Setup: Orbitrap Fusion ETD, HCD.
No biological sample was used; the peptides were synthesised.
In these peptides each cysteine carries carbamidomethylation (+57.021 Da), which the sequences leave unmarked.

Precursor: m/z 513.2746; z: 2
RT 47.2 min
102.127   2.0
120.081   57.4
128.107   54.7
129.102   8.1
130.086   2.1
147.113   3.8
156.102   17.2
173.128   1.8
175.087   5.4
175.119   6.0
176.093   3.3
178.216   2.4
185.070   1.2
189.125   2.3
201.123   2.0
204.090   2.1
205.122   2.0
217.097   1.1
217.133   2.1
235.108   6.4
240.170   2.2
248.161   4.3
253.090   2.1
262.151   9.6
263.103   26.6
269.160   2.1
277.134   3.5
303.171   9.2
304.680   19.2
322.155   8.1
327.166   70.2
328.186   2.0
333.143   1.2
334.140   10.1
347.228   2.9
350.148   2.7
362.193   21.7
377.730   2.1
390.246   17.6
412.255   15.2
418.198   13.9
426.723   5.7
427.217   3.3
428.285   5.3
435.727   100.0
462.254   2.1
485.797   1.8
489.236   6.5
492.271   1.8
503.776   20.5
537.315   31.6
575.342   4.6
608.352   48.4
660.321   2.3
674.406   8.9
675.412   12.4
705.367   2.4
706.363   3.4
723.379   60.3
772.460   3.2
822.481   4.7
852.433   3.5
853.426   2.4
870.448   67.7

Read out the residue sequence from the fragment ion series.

Precursor (2+) at m/z 513.2746: neutral mass 1024.535 Da.

The y series goes from the C-terminus, and its starting value is water plus a proton (19.018):
y1 175.119: +156.101 = R
y2 262.151: +87.032 = S
y3 390.246: +128.095 = K
y4 537.315: +147.069 = F
y5 608.352: +71.037 = A
y6 723.379: +115.027 = D
y7 870.448: +147.069 = F
From the last y ion to the intact peptide (MH+): 155.09 = L/I with the terminal +42.01

The b ions, taken from the N-terminus, build up from a proton (1.007):
b1 156.102: +155.095 = L/I with the terminal +42.01
b2 303.171: +147.069 = F
b3 418.198: +115.027 = D
b4 489.236: +71.038 = A

This spectrum was matched to [Acetyl]-IFDAFKSR, which has a computed mass of 1024.534 Da. The mass differences alone cannot distinguish L from I.

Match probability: 0.85
Interpreted peaks:
| m/z | ion |
|---|---|
| 120.081 | immonium F |
| 128.107 | a1 |
| 156.102 | b1 |
| 175.119 | y1 |
| 235.108 | internal-FD-CO |
| 262.151 | y2 |
| 263.103 | internal-FD |
| 269.160 | y4++ |
| 303.171 | b2 |
| 304.680 | y5++ |
| 334.140 | internal-FDA |
| 362.193 | y6++ |
| 390.246 | y3 |
| 418.198 | b3 |
| 426.723 | y7-H2O++ |
| 427.217 | y7-NH3++ |
| 435.727 | y7++ |
| 489.236 | b4 |
| 537.315 | y4 |
| 608.352 | y5 |
| 705.367 | y6-H2O |
| 723.379 | y6 |
| 852.433 | y7-H2O |
| 853.426 | y7-NH3 |
| 870.448 | y7 |